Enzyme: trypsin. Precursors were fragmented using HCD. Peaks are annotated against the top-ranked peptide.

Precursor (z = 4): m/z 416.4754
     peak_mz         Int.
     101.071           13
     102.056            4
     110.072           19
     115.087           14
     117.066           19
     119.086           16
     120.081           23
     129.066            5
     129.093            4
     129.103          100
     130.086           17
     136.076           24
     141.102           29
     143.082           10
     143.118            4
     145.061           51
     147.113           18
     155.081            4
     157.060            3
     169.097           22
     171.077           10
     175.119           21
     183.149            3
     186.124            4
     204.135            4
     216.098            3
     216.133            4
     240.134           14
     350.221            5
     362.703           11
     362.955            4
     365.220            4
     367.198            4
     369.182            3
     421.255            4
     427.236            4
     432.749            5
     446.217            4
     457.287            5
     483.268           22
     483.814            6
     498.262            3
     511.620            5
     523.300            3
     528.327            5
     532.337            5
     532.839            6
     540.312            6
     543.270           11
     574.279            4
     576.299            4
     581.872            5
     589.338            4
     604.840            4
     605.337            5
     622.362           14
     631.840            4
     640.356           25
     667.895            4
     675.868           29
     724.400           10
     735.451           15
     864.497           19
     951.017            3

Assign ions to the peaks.
- y1 +K, 147.113
- y3 +GY, 367.198
- y4 +R, 523.300
- y5 +V, 622.362
- y6 +I, 735.451
- y7 +E, 864.497
- y7^2, 432.749
- y9^2 +SK, 540.312
- y10^2 +E, 604.840
- y11^2 +A, 640.356
- y11^3, 427.236
- y12^2 +A, 675.868
- y13^2 +P, 724.400
- y13^3, 483.268
- y13^4, 362.703
- b2 +SG, 145.061
- b3 +A, 216.098
- y1-H2O, 129.103
- y1-NH3, 130.086
- y5-NH3, 605.337
- y11-NH3^2, 631.840
- a2, 117.066
- int. GA-CO, 101.071
- int. AA-CO, 115.087
- int. GA, 129.066
- int. AP-CO, 141.102
- int. AA, 143.082
- int. AP, 169.097
- int. SK, 216.133
- int. APA, 240.134
- imm(E), 102.056
- imm(Y), 136.076
- y13^4+i, 362.955

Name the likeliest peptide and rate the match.
SGAPAAESKEIVRGYK
Certainty: 99%